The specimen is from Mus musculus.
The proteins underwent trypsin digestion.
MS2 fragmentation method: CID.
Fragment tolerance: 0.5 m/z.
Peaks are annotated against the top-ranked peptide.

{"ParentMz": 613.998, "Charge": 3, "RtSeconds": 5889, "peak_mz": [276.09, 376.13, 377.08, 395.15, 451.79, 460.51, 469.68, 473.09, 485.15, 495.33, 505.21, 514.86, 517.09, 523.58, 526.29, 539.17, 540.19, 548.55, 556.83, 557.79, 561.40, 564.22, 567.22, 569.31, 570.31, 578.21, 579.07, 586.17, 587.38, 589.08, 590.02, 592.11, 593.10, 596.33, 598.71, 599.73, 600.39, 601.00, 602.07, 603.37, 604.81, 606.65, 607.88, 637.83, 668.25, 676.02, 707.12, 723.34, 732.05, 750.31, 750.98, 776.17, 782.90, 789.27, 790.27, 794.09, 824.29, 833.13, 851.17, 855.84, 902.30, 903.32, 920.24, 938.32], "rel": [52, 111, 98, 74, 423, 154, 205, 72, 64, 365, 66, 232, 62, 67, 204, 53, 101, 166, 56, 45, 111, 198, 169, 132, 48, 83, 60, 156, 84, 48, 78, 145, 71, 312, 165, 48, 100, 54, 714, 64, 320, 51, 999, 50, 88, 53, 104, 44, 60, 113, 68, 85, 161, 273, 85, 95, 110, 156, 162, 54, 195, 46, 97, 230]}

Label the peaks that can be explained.
y2 +TR (276.09); y3 +T (377.08); y4 +Q (505.21); y5 +S (592.11); y6 +D (707.12); y7 +S (794.09); y8 +G (851.17); y9 +S (938.32); y9²⁺ (469.68); y10²⁺ +L (526.29); b4 (789.27); b5 +L (902.30); b5²⁺ (451.79); b6²⁺ +S (495.33); b8²⁺ +GS (567.22); b10²⁺ +DS (668.25); b12²⁺ +QT (782.90); y7-H2O (776.17); y9-H2O (920.24); y10-H2O²⁺ (517.09); b7-H2O²⁺ (514.86); b11-H2O²⁺ (723.34); b13-H2O²⁺ (824.29); precursor-H2O³⁺ (607.88); y5 13C (593.10); b4 13C (790.27); b5 13C (903.32)

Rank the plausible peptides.
[TMT6plex]-IFWLLSGSDSQTTR
Probability: 99%
Close rivals: none found

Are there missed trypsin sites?
No missed cleavages.

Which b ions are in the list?
b4, b5, b6, b8, b10 and b12.

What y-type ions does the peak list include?
y2, y3, y4, y5, y6, y7, y8, y9 and y10.

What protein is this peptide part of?
Threonine synthase-like 2 (Thnsl2, Q80W22), residues 325 to 338.